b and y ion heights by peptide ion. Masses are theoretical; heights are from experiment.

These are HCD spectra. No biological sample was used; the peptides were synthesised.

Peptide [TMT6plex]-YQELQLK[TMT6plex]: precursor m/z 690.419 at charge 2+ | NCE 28
376.276 Th, 100.0 <y1>
393.234 Th, 98.0 <b1>
489.360 Th, 52.0 <y2>
521.292 Th, 47.0 <b2>
617.418 Th, 57.0 <y3>
650.335 Th, 80.0 <b3>
730.502 Th, 63.0 <y4>
763.419 Th, 44.0 <b4>
859.545 Th, 31.0 <y5>
891.477 Th, 45.0 <b5>
987.604 Th, 38.0 <y6>
1004.561 Th, 28.0 <b6>

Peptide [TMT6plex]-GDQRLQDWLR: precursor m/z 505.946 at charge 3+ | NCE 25
175.119 Th, 7.0 <y1>
343.693 Th, 2.0 <b4++>
402.219 Th, 62.0 <b2>
474.282 Th, 12.0 <y3>
521.778 Th, 20.0 <b7++>
557.809 Th, 100.0 <y8++>
589.309 Th, 1.0 <y4>
614.817 Th, 4.0 <b8++>
615.323 Th, 2.0 <y9++>
671.359 Th, 7.0 <b9++>
717.368 Th, 1.0 <y5>
830.452 Th, 1.0 <y6>

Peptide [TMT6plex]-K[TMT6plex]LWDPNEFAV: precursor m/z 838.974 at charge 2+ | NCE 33
189.123 Th, 2.7 <y2>
549.839 Th, 4.0 <b5++>
587.428 Th, 6.7 <b1>
606.861 Th, 20.0 <b6++>
671.382 Th, 100.0 <b7++>
676.330 Th, 8.0 <y6>
700.512 Th, 4.0 <b2>
744.916 Th, 58.7 <b8++>
780.435 Th, 40.0 <b9++>
886.591 Th, 5.3 <b3>
1001.618 Th, 28.0 <b4>
1212.714 Th, 2.7 <b6>
1341.757 Th, 4.0 <b7>

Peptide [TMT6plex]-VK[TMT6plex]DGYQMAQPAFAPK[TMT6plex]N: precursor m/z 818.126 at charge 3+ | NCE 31
133.061 Th, 1.0 <y1>
294.189 Th, 4.0 <y3++>
329.239 Th, 2.0 <b1>
329.708 Th, 1.0 <y4++>
343.752 Th, 1.0 <b2++>
401.265 Th, 22.0 <b3++>
429.776 Th, 2.0 <b4++>
487.287 Th, 13.0 <y7++>
490.319 Th, 2.0 <y2>
511.308 Th, 3.0 <b5++>
575.337 Th, 33.0 <b6++>
587.371 Th, 55.0 <y3>
640.857 Th, 34.0 <b7++>
658.409 Th, 21.0 <y4>
676.376 Th, 51.0 <b8++>
686.497 Th, 1.0 <b2>
740.405 Th, 100.0 <b9++>
788.932 Th, 1.0 <b10++>
805.477 Th, 15.0 <y5>
824.450 Th, 13.0 <b11++>
858.545 Th, 1.0 <b4>
876.514 Th, 5.0 <y6>
897.984 Th, 5.0 <b12++>
933.503 Th, 4.0 <b13++>
973.567 Th, 42.0 <y7>
1021.608 Th, 2.0 <b5>
1101.625 Th, 2.0 <y8>
1172.662 Th, 2.0 <y9>
1280.707 Th, 2.0 <b7>
1351.744 Th, 3.0 <b8>
1479.803 Th, 4.0 <b9>

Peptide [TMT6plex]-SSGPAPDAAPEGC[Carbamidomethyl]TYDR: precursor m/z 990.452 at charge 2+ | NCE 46
175.119 Th, 100.0 <y1>
290.146 Th, 8.0 <y2>
317.202 Th, 51.0 <b1>
404.234 Th, 51.0 <b2>
453.209 Th, 13.0 <y3>
461.256 Th, 75.0 <b3>
554.257 Th, 8.0 <y4>
558.308 Th, 15.0 <b4>
629.346 Th, 43.0 <b5>
771.309 Th, 28.0 <y6>
841.425 Th, 47.0 <b7>
912.462 Th, 14.0 <b8>
983.500 Th, 6.0 <b9>
997.404 Th, 17.0 <y8>
1068.442 Th, 4.0 <y9>
1139.479 Th, 21.0 <y10>

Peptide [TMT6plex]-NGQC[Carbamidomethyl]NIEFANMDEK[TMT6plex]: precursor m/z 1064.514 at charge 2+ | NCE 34
344.213 Th, 17.0 <b1>
376.276 Th, 42.0 <y1>
401.235 Th, 15.0 <b2>
505.318 Th, 100.0 <y2>
529.293 Th, 22.0 <b3>
620.345 Th, 23.0 <y3>
689.324 Th, 13.0 <b4>
751.386 Th, 15.0 <y4>
803.367 Th, 40.0 <b5>
865.429 Th, 20.0 <y5>
916.451 Th, 27.0 <b6>
936.466 Th, 27.0 <y6>
1045.493 Th, 43.0 <b7>
1083.534 Th, 36.0 <y7>
1192.562 Th, 27.0 <b8>
1212.577 Th, 24.0 <y8>
1263.599 Th, 13.0 <b9>
1325.661 Th, 12.0 <y9>
1623.709 Th, 20.0 <b12>

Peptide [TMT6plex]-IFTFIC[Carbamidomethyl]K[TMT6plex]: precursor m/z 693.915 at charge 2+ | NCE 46
343.254 Th, 100.0 <b1>
376.276 Th, 37.0 <y1>
490.323 Th, 54.0 <b2>
536.306 Th, 51.0 <y2>
591.370 Th, 48.0 <b3>
649.390 Th, 17.0 <y3>
738.439 Th, 18.0 <b4>
796.459 Th, 10.0 <y4>
851.523 Th, 4.0 <b5>
897.507 Th, 6.0 <y5>
1044.575 Th, 5.0 <y6>

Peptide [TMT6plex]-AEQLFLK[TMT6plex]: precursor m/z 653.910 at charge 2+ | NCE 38
301.207 Th, 27.0 <b1>
376.276 Th, 100.0 <y1>
430.250 Th, 50.0 <b2>
489.360 Th, 49.0 <y2>
558.308 Th, 56.0 <b3>
636.428 Th, 65.0 <y3>
671.393 Th, 37.0 <b4>
749.512 Th, 20.0 <y4>
818.461 Th, 38.0 <b5>
877.571 Th, 16.0 <y5>
931.545 Th, 20.0 <b6>
1006.613 Th, 10.0 <y6>

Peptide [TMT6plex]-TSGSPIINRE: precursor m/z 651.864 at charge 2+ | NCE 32
562.303 Th, 50.0 <b4>
578.338 Th, 50.0 <b9++>
741.425 Th, 25.0 <y6>
772.440 Th, 100.0 <b6>
885.524 Th, 50.0 <b7>
972.511 Th, 50.0 <y9>

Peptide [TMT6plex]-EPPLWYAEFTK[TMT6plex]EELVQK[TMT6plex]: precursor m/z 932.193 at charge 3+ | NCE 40
359.213 Th, 100.0 <b1>
376.276 Th, 79.0 <y1>
456.266 Th, 22.0 <b2>
504.334 Th, 32.0 <y2>
553.318 Th, 3.0 <b3>
666.402 Th, 30.0 <b4>
716.487 Th, 19.0 <y4>
716.942 Th, 9.0 <y8++>
790.477 Th, 15.0 <y9++>
845.529 Th, 13.0 <y5>
852.482 Th, 17.0 <b5>
854.998 Th, 5.0 <y10++>
890.516 Th, 17.0 <y11++>
972.048 Th, 19.0 <y12++>
974.572 Th, 15.0 <y6>
975.524 Th, 8.0 <b12++>
1015.545 Th, 10.0 <b6>
1040.046 Th, 6.0 <b13++>
1065.088 Th, 13.0 <y13++>
1086.582 Th, 4.0 <b7>
1121.630 Th, 6.0 <y14++>
1170.156 Th, 6.0 <y15++>
1215.625 Th, 4.0 <b8>
1218.683 Th, 15.0 <y16++>
1331.830 Th, 7.0 <y7>
1432.878 Th, 5.0 <y8>
1708.989 Th, 5.0 <y10>